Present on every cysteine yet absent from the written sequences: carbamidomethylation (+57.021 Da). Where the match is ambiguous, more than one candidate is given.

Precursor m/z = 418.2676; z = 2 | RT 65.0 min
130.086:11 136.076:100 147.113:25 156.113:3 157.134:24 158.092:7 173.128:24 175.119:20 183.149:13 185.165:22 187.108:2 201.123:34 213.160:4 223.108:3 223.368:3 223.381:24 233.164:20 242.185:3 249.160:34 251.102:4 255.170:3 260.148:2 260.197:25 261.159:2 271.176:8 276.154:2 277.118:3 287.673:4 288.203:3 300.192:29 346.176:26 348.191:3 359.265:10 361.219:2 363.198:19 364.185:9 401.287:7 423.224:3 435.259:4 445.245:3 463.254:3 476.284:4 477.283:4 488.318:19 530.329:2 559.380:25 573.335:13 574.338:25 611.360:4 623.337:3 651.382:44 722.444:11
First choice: LYSIVIK (prob. 50%); else IYSLVLK (prob. 50%)
Fragment annotation for the leading candidate: 130.086 y1-NH3+, 136.076 imm Y, 147.113 y1+, 242.185 y2-H2O+, 249.160 a2+, 260.197 y2+, 300.192 SIV internal, 346.176 b3-H2O+, 359.265 y3+, 364.185 b3+, 463.254 YSIV internal, 559.380 y5+, 722.444 y6+

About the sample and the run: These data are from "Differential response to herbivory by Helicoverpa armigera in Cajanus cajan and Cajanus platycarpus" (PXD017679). Sample from Cajanus cajan. Recorded for this sample: material: leaf. Enzyme: trypsin. MS instrument: Q Exactive HF.